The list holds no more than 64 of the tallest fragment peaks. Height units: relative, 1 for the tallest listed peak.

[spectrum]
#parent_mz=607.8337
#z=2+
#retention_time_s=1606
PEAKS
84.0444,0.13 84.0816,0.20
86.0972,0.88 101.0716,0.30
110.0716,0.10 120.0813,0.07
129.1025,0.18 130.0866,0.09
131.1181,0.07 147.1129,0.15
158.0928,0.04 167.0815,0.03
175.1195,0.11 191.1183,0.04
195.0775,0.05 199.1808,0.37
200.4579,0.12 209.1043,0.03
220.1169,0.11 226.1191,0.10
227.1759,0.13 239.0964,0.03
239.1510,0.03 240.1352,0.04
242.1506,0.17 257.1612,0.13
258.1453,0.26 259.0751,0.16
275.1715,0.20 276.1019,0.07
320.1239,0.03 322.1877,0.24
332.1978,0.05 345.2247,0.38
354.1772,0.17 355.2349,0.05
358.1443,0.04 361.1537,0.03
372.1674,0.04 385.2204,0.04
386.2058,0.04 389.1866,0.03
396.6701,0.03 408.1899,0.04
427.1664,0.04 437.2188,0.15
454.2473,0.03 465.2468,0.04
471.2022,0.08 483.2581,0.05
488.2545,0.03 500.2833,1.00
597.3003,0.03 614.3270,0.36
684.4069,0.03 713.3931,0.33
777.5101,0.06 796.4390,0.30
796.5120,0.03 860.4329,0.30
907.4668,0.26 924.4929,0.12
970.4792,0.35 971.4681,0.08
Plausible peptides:
1. ILQM(ox)VNPQQK: high, 99%
Theoretical neutral mass: 1213.6489 Da
Precursor mass error: +3.3 ppm
Measured neutral mass: 1213.653 Da
Annotation: 147.1129 [y1 +K], 275.1715 [y2 +Q], 500.2833 [y4 +PQ], 614.3270 [y5 +N], 713.3931 [y6 +V], 860.4329 [y7 +M(ox)], 227.1759 [b2 +IL], 355.2349 [b3 +Q], 129.1025 [y1-H2O], 130.0866 [y1-NH3], 257.1612 [y2-H2O], 258.1453 [y2-NH3], 385.2204 [y3-H2O], 386.2058 [y3-NH3], 483.2581 [y4-NH3], 597.3003 [y5-NH3], 924.4929 [y8-CH4SO], 971.4681 [y8-NH3], 199.1808 [a2], 226.1191 [PQ internal], 242.1506 [LQ internal], 276.1019 [QM(ox) internal], 354.1772 [PQQ internal], 361.1537 [M(ox)VN internal], 389.1866 [LQM(ox) internal], 488.2545 [LQM(ox)V internal], 84.0444 [immonium Q-NH3], 84.0816 [immonium K-NH3], 86.0972 [immonium L/I], 101.0716 [immonium Q]

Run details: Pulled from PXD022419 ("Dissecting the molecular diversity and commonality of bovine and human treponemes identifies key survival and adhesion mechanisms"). The protease here was trypsin. Spectra were acquired on Q Exactive.